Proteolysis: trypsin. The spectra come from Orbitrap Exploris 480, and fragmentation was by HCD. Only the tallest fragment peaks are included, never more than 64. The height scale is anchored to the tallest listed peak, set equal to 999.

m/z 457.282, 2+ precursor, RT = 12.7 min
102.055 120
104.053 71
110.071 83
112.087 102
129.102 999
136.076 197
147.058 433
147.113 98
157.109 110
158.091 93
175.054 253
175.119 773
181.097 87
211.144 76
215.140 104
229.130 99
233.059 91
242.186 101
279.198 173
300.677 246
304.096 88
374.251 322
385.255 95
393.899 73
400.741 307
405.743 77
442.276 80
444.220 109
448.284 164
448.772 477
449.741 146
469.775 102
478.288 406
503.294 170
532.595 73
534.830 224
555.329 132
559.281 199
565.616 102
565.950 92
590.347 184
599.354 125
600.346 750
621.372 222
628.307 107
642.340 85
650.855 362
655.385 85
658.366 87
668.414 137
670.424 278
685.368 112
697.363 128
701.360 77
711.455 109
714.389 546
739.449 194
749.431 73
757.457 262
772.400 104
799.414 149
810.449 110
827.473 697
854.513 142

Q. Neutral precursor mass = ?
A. Result 912.549 Da; calc: (m/z − 1.00728) × 2.

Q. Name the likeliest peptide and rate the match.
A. RSPLTIAR [0.99]

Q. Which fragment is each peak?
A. 175.12 [y1] | 670.42 [y6] | 757.46 [y7] | 555.33 [b5] | 668.41 [b6] | 739.45 [b7] | 157.11 [y1-H2O] | 158.09 [y1-NH3] | 229.13 [y2-NH3] | 442.28 [y4-H2O] | 711.46 [a7] | 448.28 [precursor-H2O++] | 448.77 [precursor-NH3++] | 112.09 [immonium R-NH3]
Further peaks fit a co-eluting peptide: ACEIKLNPEAKR, 3+, precursor 457.92. Ions: 175.05 [b2] | 304.10 [b3] | 374.25 [y3] | 503.29 [y4] | 600.35 [y5] | 658.37 [b6] | 714.39 [y6] | 772.40 [b7] | 827.47 [y7]